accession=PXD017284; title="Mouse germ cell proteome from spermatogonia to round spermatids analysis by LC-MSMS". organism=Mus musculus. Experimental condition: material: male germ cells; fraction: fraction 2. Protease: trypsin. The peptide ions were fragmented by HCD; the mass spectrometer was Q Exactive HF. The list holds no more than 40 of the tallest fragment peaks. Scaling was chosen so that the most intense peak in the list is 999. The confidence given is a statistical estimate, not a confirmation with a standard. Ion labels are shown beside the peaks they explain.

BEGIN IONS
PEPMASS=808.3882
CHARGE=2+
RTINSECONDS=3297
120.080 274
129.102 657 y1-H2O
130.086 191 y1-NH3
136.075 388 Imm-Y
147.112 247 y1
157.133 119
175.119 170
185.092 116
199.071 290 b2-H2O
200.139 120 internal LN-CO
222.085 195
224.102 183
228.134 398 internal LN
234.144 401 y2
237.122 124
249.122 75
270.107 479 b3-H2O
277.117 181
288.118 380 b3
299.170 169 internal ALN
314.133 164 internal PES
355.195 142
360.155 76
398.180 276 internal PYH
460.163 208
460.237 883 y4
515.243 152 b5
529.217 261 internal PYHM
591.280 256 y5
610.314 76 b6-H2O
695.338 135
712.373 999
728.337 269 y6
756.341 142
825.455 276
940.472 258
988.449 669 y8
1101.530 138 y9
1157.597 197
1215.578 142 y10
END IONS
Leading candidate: ESALNLPYHMPESK - 0.99
Modifications: none | Elemental formula: C71H110N18O23S | Theoretical neutral mass: 1614.7712 Da | Matched intensity: 64% | Cleavages seen: 9 of 13 | Neutral mass: 1614.762 Da